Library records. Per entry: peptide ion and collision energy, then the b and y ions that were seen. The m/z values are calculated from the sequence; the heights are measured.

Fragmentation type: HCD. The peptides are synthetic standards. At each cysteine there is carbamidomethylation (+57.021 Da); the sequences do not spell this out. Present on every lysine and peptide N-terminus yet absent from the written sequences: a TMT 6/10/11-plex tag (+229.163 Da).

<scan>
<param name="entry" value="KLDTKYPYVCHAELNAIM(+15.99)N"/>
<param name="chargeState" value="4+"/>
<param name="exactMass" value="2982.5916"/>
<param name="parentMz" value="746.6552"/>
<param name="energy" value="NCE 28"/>
<peak_mz>978.565 951.187 902.175 898.550 864.480 840.801 815.539 802.787 765.092 722.078 718.958 698.399 652.713 464.217 408.273 393.180 280.096 133.061</peak_mz>
<int>13 77 295 26 999 474 13 166 218 102 38 64 26 13 38 38 577 128</int>
<assignment>"b(10)++" "b(18)+++" "b(17)+++" "b(9)++" "b(16)+++" "b(15)+++" "b(3)" "b(14)+++" "b(13)+++" "b(12)+++" "b(6)++" "b(11)+++" "b(10)+++" "y(4)" "b(3)++" "y(3)" "y(2)" "y(1)"</assignment>
</scan>

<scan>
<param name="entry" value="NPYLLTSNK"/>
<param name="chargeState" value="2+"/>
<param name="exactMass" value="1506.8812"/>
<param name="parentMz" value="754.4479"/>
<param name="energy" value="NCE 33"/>
<peak_mz>1164.683 1132.620 1067.630 1018.577 931.545 904.567 830.497 791.482 717.413 678.398 604.329 582.845 577.351 490.319 441.266 376.276 344.213</peak_mz>
<int>280 10 30 10 40 100 120 200 200 290 160 40 180 90 60 130 999</int>
<assignment>"y(8)" "b(8)" "y(7)" "b(7)" "b(6)" "y(6)" "b(5)" "y(5)" "b(4)" "y(4)" "b(3)" "y(8)++" "y(3)" "y(2)" "b(2)" "y(1)" "b(1)"</assignment>
</scan>

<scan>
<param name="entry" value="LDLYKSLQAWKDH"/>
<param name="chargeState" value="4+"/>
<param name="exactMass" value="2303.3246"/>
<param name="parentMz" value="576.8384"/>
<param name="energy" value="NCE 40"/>
<peak_mz>1013.537 885.478 838.992 814.441 745.953 734.429 717.092 710.434 678.750 646.405 628.362 589.863 571.365 546.347 458.281 443.243 407.724 343.254 314.684 271.104 156.077</peak_mz>
<int>60 180 60 230 220 130 360 609 150 549 340 909 509 689 659 100 170 110 110 390 999</int>
<assignment>"y(6)" "y(5)" "b(10)++" "y(4)" "b(9)++" "b(4)" "b(12)+++" "b(8)++" "b(11)+++" "b(7)++" "y(3)" "b(6)++" "b(3)" "b(5)++" "b(2)" "y(5)++" "y(4)++" "b(1)" "y(3)++" "y(2)" "y(1)"</assignment>
</scan>

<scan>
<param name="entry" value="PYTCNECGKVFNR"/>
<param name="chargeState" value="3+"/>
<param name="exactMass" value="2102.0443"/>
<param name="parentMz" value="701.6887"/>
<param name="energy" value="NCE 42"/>
<peak_mz>1352.694 1109.609 994.450 865.408 807.390 784.884 756.866 751.365 591.334 555.308 535.299 490.286 475.293 436.230 289.162 175.119</peak_mz>
<int>100 100 120 230 150 130 120 200 480 110 220 519 110 320 180 999</int>
<assignment>"y(9)" "y(7)" "b(6)" "b(5)" "y(11)++" "b(9)++" "y(10)++" "b(4)" "b(3)" "y(7)++" "y(4)" "b(2)" "y(6)++" "y(3)" "y(2)" "y(1)"</assignment>
</scan>

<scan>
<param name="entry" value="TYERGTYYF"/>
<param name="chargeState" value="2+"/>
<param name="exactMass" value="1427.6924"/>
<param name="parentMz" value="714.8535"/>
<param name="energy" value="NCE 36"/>
<peak_mz>1100.557 1098.489 937.494 935.426 806.383 779.425 632.314 623.324 550.782 494.281 469.251 418.727 390.216 331.218 329.150 166.086</peak_mz>
<int>333 755 133 222 555 67 999 888 710 377 289 89 444 333 710 400</int>
<assignment>"b(7)" "y(8)" "b(6)" "y(7)" "y(6)" "b(4)" "b(8)++" "b(3)" "b(7)++" "b(2)" "b(6)++" "b(5)++" "b(4)++" "b(1)" "y(2)" "y(1)"</assignment>
</scan>

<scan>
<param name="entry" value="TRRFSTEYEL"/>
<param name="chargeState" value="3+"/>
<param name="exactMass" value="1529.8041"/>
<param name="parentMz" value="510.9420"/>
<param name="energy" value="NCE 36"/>
<peak_mz>700.362 635.841 554.309 489.788 487.319 439.264 322.214 261.145 132.102</peak_mz>
<int>230 210 999 80 20 30 30 10 579</int>
<assignment>"b(9)++" "b(8)++" "b(7)++" "b(6)++" "b(2)" "b(5)++" "b(3)++" "y(2)" "y(1)"</assignment>
</scan>

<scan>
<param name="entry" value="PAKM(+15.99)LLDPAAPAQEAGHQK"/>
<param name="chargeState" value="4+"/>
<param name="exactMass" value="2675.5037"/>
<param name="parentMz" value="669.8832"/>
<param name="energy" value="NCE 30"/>
<peak_mz>1243.748 1194.643 1018.566 990.055 954.537 898.494 890.016 825.986 774.902 769.452 767.752 741.941 725.066 717.389 706.423 698.415 641.393 633.344 622.378 597.825 564.864 508.322 504.334 385.230 376.276 349.711 321.200</peak_mz>
<int>50 50 150 50 150 100 100 100 50 150 50 649 100 799 200 300 150 150 999 400 150 100 400 200 300 150 300</int>
<assignment>"b(7)" "y(9)" "b(16)++" "b(15)++" "b(14)++" "y(6)" "b(13)++" "b(12)++" "y(13)++" "y(5)" "b(18)+++" "b(10)++" "b(17)+++" "y(12)++" "b(9)++" "y(4)" "y(3)" "y(10)++" "b(7)++" "y(9)++" "b(6)++" "b(5)++" "y(2)" "y(5)++" "y(1)" "y(4)++" "y(3)++"</assignment>
</scan>

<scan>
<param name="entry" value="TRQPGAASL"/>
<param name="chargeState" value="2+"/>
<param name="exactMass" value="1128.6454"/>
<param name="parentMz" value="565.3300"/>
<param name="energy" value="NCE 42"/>
<peak_mz>998.558 911.526 840.489 799.442 769.452 643.341 615.378 515.282 499.783 487.319 456.267 420.748 400.225 385.230 361.208 356.719 331.218 290.171 219.134 132.102</peak_mz>
<int>43 87 261 72 116 29 101 376 348 434 521 912 29 507 14 87 116 43 999 594</int>
<assignment>"b(8)" "b(7)" "b(6)" "y(8)" "b(5)" "y(7)" "b(3)" "y(6)" "b(8)++" "b(2)" "b(7)++" "b(6)++" "y(8)++" "b(5)++" "y(4)" "b(4)++" "b(1)" "y(3)" "y(2)" "y(1)"</assignment>
</scan>